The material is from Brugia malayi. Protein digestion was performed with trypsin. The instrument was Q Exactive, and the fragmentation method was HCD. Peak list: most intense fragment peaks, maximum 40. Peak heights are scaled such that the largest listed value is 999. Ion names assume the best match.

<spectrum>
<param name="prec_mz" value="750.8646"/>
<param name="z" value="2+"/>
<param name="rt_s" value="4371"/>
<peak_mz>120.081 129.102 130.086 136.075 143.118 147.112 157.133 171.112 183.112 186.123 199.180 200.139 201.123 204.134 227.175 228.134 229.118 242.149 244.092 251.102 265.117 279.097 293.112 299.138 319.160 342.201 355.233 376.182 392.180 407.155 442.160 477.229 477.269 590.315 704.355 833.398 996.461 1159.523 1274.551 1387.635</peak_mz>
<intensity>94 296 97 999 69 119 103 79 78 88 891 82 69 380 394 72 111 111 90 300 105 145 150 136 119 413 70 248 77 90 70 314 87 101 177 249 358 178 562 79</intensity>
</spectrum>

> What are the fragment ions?
y1 +K 147.112, y2 +G 204.134, y3 +D 319.160, y4 +G 376.182, y5 +T 477.229, y6 +L 590.315, y7 +N 704.355, y8 +E 833.398, y9 +Y 996.461, y10 +Y 1159.523, y11 +D 1274.551, y12 +L 1387.635, b2 +IL 227.175, b3 +D 342.201, y1-H2O 129.102, y1-NH3 130.086, y2-H2O 186.123, a2 199.180, internal-NL-CO 200.139, internal-LD-CO 201.123, internal-NL 228.134, internal-LD 229.118, internal-EN 244.092, internal-DY-CO 251.102, internal-YE-CO 265.117, internal-DY 279.097, internal-YE 293.112, internal-LDY 392.180, internal-YEN 407.155, internal-DYY 442.160, imm(Y) 136.075

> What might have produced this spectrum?
1. ILDYYENLTGDGK (confidence 0.99)